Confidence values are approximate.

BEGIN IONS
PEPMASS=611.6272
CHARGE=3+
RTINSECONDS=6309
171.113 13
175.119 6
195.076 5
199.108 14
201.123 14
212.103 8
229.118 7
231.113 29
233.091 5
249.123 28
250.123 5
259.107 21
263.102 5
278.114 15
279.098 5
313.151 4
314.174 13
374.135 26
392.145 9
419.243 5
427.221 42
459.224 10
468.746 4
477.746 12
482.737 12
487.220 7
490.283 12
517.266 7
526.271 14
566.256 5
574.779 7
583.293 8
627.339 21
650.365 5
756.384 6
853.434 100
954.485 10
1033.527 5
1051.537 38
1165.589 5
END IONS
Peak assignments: {"y1+ +R": 175.119, "y3+ +ML": 419.243, "y4+ +A": 490.283, "y5+ +H": 627.339, "y5++": 314.174, "y6+ +E": 756.384, "y7+ +P": 853.434, "y7++": 427.221, "y8+ +T": 954.485, "y8++": 477.746, "y9+ +P": 1051.537, "y9++": 526.271, "y10+ +N": 1165.589, "y10++": 583.293, "b3+ +EFD": 392.145, "y9-H2O+": 1033.527, "y9-H2O++": 517.266, "y10-NH3++": 574.779, "b2-H2O+": 259.107, "b3-H2O+": 374.135, "b4-H2O+": 487.220, "a2+": 249.123, "internal-PT-CO": 171.113, "internal-PT": 199.108, "internal-DL-CO": 201.123, "internal-NP": 212.103, "internal-DL": 229.118, "internal-FD": 263.102, "internal-YN": 278.114, "internal-NPT": 313.151}
Rank 1: EFDLYNPTPEHAMLR
How sure: 99%
Modified residues: none
Molecular formula: C82H121N21O25S
Calculated mass: 1831.8563 Da
Error: +1.9 ppm
Share of listed intensity explained: 85%
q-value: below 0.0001
Precursor neutral mass: 1831.860 Da
Order not shown by the fragments: E1-D3, L4-Y5, M13-L14

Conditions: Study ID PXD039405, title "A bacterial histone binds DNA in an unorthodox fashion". Proteolysis was carried out with trypsin. These are HCD spectra.